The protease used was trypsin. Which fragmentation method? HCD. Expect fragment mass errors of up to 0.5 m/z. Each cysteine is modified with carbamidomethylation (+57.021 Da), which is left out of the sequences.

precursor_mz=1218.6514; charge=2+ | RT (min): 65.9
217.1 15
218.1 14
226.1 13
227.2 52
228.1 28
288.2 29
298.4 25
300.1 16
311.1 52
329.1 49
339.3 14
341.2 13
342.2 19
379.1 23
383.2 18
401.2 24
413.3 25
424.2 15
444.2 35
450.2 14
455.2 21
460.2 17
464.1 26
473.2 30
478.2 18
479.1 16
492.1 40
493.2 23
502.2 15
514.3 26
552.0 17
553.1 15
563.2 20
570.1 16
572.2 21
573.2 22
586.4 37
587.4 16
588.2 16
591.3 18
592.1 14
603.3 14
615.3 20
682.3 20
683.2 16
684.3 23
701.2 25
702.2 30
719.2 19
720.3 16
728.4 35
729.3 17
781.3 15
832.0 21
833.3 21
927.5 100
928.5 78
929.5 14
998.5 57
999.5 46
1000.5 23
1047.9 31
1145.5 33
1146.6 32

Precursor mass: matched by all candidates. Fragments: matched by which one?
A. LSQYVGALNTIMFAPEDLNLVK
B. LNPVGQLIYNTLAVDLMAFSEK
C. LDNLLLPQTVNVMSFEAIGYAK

Choice A, LSQYVGALNTIMFAPEDLNLVK. Matching b and y ions: 12 for A, 4 for B and 3 for C.

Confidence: 0.99
Assigned peaks: 927.5 y8, 998.5 y9, 311.1 b3-18, 329.1 b3, 999.5 y9 iso1, 492.1 b4, 586.4 y5, 1145.5 y10, 473.2 y4, 464.1 a4, 701.2 b7-18 or y6, 684.3 y6-17, 573.2 b5-18, 455.2 y4-18, 563.2 a5, 719.2 b7, 342.2 y3-17, 591.3 b5, 587.4 y5 iso1, 341.2 y3-18